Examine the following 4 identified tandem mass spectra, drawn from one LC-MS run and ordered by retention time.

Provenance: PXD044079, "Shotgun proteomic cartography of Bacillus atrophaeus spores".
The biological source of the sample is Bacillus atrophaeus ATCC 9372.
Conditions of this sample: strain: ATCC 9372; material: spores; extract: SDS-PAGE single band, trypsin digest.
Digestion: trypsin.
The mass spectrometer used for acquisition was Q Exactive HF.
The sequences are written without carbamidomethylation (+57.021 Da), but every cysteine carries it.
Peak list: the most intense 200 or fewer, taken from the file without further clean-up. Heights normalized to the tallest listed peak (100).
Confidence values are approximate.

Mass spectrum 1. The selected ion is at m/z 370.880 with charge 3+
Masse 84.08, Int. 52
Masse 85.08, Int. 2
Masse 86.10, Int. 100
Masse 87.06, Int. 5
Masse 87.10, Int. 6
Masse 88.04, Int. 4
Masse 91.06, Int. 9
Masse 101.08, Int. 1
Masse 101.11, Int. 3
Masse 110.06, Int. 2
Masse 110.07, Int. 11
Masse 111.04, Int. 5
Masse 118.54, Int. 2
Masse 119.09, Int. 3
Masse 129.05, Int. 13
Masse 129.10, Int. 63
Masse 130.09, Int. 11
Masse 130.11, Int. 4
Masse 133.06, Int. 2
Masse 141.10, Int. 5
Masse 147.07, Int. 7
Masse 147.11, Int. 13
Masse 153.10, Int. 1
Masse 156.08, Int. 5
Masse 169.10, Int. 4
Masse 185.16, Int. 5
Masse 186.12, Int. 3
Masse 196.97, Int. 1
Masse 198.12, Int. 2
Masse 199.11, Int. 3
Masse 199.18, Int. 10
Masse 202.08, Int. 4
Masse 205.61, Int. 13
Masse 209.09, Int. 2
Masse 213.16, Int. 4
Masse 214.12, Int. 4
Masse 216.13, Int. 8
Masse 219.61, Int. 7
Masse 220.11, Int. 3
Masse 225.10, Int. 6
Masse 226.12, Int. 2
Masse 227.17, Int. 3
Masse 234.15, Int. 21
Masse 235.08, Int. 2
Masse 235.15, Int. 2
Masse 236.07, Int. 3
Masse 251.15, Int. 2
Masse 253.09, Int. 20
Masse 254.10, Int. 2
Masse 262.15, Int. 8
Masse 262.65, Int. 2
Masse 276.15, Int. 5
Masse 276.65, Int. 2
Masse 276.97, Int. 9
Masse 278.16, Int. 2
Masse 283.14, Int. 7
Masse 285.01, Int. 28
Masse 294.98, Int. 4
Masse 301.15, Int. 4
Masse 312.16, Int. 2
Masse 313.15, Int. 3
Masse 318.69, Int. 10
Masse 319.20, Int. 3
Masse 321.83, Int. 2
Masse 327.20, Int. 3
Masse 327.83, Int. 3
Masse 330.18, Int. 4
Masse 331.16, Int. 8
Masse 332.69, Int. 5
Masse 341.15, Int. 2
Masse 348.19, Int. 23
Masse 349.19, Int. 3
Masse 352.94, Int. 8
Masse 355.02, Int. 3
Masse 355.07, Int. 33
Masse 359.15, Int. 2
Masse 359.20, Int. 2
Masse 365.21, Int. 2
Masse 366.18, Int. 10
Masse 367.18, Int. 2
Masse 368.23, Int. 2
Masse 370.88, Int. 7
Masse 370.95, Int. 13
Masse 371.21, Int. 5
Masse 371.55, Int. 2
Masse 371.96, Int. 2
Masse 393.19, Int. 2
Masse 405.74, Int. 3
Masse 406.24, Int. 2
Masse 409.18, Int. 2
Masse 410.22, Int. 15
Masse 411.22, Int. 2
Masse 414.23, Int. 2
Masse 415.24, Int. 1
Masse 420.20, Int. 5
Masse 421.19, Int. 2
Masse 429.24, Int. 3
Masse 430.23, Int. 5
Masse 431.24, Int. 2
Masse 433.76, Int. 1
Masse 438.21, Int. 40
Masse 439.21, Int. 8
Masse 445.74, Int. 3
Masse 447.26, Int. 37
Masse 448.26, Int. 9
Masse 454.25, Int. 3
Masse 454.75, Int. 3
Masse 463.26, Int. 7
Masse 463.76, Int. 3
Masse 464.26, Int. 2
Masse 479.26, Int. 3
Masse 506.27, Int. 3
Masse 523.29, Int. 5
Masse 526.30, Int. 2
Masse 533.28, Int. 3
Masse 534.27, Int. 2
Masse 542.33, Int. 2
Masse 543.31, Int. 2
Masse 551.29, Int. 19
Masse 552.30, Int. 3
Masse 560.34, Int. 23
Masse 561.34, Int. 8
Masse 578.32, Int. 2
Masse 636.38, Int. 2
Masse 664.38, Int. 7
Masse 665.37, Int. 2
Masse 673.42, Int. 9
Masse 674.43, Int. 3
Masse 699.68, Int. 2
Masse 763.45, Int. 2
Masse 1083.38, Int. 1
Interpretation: GKDHLIVNSK
Assignment confidence: very high
What each peak is:
y1 147.11
y2 234.15
y3 348.19
y4 447.26
y5 560.34
y6 673.42
y7++ 405.74
y8++ 463.26
b2 186.12
b3 301.15
b4 438.21
b4++ 219.61
b5 551.29
b5++ 276.15
b6 664.38
b6++ 332.69
b7 763.45
y1-H2O 129.10
y1-NH3 130.09
y2-H2O 216.13
y3-H2O 330.18
y3-NH3 331.16
y4-H2O 429.24
y4-NH3 430.23
y5-H2O 542.33
y5-NH3 543.31
y8-H2O++ 454.25
b2-NH3 169.10
b3-H2O 283.14
b4-H2O 420.20
b4-NH3 421.19
b5-H2O 533.28
b5-NH3 534.27
a4 410.22
a6 636.38
prec-NH3+++ 365.21
prec+++ 370.88
internal IV-CO 185.16
internal LI-CO 199.18
internal NS 202.08
internal IV 213.16
internal VN 214.12
internal DH-CO 225.10
internal LI 227.17
internal HL 251.15
internal DH 253.09
internal IVN 327.20
internal DHL 366.18
internal DHLI 479.26
imm(K-NH3) 84.08
imm(L/I) 86.10
imm(N) 87.06
imm(D) 88.04
imm(K) 101.11
imm(H) 110.07
imm(K-NH3) M+1 85.08
imm(L/I) M+1 87.10
y1-H2O M+1 130.11
b4++ M+1 220.11
y2 M+1 235.15
internal DH M+1 254.10
b5++ M+1 276.65
y3 M+1 349.19
internal DHL M+1 367.18
prec+++ M+1 371.21
prec+++ M+2 371.55
y7++ M+1 406.24
a4 M+1 411.22
b4 M+1 439.21
y4 M+1 448.26
y8-H2O++ M+1 454.75
y8++ M+1 463.76
y8++ M+2 464.26
b5 M+1 552.30
y5 M+1 561.34
b6 M+1 665.37
y6 M+1 674.43

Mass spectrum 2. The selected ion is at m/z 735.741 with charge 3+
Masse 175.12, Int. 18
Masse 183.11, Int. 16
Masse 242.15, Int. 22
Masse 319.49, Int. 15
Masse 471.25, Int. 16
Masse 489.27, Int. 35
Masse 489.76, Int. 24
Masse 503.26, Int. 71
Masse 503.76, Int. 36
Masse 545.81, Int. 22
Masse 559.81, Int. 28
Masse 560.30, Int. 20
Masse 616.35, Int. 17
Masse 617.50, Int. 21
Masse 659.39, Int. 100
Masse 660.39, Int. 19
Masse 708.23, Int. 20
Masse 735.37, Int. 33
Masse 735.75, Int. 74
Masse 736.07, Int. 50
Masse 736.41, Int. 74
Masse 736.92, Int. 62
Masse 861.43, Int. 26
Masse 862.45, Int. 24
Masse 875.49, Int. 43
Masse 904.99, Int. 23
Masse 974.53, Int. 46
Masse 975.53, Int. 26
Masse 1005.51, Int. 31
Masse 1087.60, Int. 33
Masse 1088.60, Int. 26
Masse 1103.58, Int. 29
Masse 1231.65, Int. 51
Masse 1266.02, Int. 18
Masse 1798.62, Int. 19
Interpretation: GVIQAAGRDHIIISDPKTGTR
Assignment confidence: high
What each peak is:
y1 175.12
y6 659.39
y8 861.43
y9 974.53
y10 1087.60
b10 1005.51
b10++ 503.26
b11++ 559.81
b12++ 616.35
internal IQ 242.15
b10++ M+1 503.76
y6 M+1 660.39
y9 M+1 975.53
y10 M+1 1088.60

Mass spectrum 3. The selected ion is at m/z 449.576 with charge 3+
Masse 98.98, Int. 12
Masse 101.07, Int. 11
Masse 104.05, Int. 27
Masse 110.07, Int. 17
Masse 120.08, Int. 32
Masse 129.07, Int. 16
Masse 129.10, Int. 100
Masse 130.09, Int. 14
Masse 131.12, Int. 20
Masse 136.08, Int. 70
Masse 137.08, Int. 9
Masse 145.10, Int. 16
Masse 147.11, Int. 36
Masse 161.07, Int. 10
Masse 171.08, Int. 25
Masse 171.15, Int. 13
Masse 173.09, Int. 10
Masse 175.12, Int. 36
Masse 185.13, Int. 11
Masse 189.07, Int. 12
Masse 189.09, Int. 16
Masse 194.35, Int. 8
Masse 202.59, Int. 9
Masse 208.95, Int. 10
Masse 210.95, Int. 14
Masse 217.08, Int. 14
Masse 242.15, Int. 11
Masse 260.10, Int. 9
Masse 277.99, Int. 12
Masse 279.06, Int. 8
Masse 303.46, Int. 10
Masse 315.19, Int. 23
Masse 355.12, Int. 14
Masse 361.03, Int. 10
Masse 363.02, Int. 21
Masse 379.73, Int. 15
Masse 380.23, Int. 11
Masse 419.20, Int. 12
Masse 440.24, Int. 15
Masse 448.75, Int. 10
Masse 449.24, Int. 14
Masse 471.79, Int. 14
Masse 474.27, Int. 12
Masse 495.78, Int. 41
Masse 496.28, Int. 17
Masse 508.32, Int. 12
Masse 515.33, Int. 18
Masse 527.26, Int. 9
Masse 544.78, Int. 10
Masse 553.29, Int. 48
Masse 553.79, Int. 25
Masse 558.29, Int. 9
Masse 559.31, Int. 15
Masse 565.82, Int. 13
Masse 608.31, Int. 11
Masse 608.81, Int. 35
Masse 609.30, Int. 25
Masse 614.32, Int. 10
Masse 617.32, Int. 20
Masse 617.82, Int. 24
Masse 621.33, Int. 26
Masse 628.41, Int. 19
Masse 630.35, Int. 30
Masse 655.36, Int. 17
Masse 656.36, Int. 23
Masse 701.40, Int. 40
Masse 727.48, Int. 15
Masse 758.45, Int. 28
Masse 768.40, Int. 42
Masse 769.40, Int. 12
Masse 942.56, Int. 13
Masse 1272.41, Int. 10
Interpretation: TDGMALKDQLVR
Assignment confidence: very high
What each peak is:
y1 175.12
y4 515.33
y5 630.35
y6 758.45
y6++ 379.73
y8 942.56
y8++ 471.79
y10++ 565.82
b2 217.08
y11-H2O++ 614.32
a2 189.09
imm(Q) 101.07
imm(M) 104.05
y6++ M+1 380.23

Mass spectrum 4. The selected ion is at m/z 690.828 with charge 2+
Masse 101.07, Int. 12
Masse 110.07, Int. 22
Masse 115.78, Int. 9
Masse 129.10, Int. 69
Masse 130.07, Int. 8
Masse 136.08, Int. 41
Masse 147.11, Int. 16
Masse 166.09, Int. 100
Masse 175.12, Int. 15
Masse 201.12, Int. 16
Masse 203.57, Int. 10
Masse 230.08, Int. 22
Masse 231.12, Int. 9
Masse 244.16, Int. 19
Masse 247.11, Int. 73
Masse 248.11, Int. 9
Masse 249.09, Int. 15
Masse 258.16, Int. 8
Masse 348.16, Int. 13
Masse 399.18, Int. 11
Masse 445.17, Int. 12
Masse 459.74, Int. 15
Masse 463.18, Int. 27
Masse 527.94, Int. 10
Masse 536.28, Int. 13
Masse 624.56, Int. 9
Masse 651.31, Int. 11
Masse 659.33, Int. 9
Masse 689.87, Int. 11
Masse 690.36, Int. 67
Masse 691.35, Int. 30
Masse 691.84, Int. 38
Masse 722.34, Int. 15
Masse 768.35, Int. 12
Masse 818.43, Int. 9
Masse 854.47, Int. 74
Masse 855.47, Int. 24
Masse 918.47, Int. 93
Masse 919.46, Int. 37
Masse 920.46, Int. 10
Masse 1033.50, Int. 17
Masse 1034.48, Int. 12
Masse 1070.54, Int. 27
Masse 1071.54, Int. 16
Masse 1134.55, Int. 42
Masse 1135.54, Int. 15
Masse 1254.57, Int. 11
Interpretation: VM(+15.99)TDPVADM(+15.99)LTR
Assignment confidence: very high
What each peak is:
y1 175.12
y4 536.28
y5 651.31
y6 722.34
y8 918.47
y8++ 459.74
y9 1033.50
y10 1134.55
b2 247.11
b3 348.16
b4 463.18
y8-CH4SO 854.47
y10-CH4SO 1070.54
b4-CH4SO 399.18
b4-H2O 445.17
b2 M+1 248.11
y8-CH4SO M+1 855.47
y10-CH4SO M+1 1071.54